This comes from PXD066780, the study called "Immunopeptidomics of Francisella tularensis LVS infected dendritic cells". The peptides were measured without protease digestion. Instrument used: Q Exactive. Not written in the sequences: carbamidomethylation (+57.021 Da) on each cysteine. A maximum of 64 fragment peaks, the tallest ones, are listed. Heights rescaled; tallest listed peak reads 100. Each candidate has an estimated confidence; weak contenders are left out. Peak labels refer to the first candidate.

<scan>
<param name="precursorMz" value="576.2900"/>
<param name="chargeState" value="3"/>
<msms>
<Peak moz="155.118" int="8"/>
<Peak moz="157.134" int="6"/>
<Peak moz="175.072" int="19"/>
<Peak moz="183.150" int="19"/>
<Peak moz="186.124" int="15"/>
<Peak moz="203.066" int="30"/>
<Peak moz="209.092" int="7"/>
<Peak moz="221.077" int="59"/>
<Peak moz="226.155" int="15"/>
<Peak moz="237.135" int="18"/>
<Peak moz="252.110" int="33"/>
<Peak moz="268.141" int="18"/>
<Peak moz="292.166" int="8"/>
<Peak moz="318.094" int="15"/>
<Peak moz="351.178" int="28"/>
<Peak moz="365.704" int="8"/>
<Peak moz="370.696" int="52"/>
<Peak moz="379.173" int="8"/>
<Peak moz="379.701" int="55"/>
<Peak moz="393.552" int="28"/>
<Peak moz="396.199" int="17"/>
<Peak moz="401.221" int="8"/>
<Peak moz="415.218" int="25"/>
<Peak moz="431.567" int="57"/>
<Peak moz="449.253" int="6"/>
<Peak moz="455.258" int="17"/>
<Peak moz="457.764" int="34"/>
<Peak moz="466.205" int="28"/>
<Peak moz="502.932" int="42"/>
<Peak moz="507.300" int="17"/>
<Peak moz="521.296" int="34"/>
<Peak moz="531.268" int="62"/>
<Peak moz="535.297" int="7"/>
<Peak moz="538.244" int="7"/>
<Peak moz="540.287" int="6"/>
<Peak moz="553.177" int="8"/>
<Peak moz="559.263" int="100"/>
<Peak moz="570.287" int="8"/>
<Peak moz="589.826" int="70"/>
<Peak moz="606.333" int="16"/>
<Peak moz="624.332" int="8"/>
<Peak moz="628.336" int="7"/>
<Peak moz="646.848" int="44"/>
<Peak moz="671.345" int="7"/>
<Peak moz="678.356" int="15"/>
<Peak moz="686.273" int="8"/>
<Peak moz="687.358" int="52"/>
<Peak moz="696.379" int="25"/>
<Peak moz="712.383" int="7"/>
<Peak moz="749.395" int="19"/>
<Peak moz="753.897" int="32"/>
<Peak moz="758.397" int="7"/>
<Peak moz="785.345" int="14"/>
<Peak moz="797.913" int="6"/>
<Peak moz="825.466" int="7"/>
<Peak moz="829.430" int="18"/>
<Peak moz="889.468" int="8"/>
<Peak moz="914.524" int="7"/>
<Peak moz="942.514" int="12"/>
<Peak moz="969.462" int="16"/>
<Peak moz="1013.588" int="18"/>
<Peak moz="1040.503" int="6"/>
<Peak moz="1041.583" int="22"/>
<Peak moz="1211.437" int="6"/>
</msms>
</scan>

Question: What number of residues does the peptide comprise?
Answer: Length: 16 residues.

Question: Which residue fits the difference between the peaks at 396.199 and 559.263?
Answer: The residue matching the gap of 163.064 is tyrosine (Y), residue mass 163.063.

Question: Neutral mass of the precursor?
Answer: Multiplying (m/z − 1.00728) by 3 gives a neutral mass of 1725.848 Da.

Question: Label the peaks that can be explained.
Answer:
- y2 +SD, 221.08
- y6, 686.27
- y7 +V, 785.35
- y9 +AI, 969.46
- y10 +A, 1040.50
- b2 +[-17.0265]-QR, 268.14
- b4 +AG, 396.20
- b5 +Y, 559.26
- b6 +K, 687.36
- b7 +A, 758.40
- b7++, 379.70
- b8 +A, 829.43
- b8++, 415.22
- b9 +I, 942.51
- b10 +V, 1041.58
- b10++, 521.30
- b11++ +H, 589.83
- b12++ +N, 646.85
- b13++ +V, 696.38
- b14++ +D, 753.90
- y2-H2O, 203.07
- y3-H2O, 318.09
- b4-NH3, 379.17
- b7-H2O++, 370.70
- a5, 531.27
- a9, 914.52
- a10, 1013.59
- parent-H2O+++, 570.29
- VH internal, 237.14
- HN internal, 252.11
- YK internal, 292.17
- VHN internal, 351.18
- HNVD internal, 466.21

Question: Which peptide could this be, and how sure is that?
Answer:
1) [-17.0265]-QRAGYKAAIVHNVDSD, probability 99%